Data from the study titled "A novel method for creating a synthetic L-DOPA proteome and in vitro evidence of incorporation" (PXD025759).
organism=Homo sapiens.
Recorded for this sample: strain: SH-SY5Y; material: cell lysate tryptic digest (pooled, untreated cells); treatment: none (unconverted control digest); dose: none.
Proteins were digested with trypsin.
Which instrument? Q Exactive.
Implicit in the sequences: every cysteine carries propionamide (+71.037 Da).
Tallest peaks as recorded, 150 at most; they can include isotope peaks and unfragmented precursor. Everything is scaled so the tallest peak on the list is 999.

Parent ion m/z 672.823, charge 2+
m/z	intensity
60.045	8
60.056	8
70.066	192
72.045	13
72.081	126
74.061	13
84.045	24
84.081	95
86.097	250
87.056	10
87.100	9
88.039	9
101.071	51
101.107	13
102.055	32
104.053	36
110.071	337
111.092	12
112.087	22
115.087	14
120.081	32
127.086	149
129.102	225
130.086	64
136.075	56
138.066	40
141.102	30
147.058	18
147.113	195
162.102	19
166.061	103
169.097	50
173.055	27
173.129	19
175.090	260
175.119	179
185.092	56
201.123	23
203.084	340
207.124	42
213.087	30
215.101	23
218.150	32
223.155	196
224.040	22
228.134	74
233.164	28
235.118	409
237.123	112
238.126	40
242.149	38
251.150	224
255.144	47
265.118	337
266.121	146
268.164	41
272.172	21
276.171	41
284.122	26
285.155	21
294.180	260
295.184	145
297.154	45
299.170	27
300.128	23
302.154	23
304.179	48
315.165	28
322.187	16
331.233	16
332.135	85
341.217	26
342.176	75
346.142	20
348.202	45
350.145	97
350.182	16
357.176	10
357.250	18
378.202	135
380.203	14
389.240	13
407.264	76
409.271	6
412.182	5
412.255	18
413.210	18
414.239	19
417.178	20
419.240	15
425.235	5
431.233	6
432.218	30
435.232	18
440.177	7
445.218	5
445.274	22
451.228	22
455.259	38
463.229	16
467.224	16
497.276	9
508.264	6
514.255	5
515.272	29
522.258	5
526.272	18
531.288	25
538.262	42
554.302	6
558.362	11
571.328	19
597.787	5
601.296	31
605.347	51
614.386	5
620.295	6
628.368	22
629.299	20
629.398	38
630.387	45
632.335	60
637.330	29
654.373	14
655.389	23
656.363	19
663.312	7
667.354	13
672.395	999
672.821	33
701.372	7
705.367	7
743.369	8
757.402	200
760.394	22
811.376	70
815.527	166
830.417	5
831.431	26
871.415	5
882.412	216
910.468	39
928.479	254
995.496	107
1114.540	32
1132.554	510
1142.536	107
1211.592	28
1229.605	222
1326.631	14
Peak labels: y1 at 175.119, y3 at 467.224, y4 at 538.262, y5 at 637.330, y6 at 811.376, y7 at 882.412, y8 at 995.496, y9 at 1132.554, y10 at 1229.605, b2 at 213.087, b3 at 350.145, b4 at 463.229, y9-H2O at 1114.540, y10-H2O at 1211.592, b3-H2O at 332.135, b4-H2O at 445.218, a1 at 88.039, a2 at 185.092, a4 at 435.232, prec++ at 672.821, internal-HLA at 322.187, internal-PHL at 348.202, internal-PHLA at 419.240, imm. P at 70.066, imm. V at 72.081, imm. E-H2O at 84.045, imm. L/I at 86.097, imm. E at 102.055, imm. H at 110.071, imm. R-NH3 at 112.087, imm. Y at 136.075, imm. L/I isotope at 87.100
Call: DPHLACVAYER (0.99)
Modified residues: only the fixed ones
Cleavages seen: 9 of 10
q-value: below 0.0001
Observed mass: 1343.631 Da
Stretches of unproven order: Y9-E10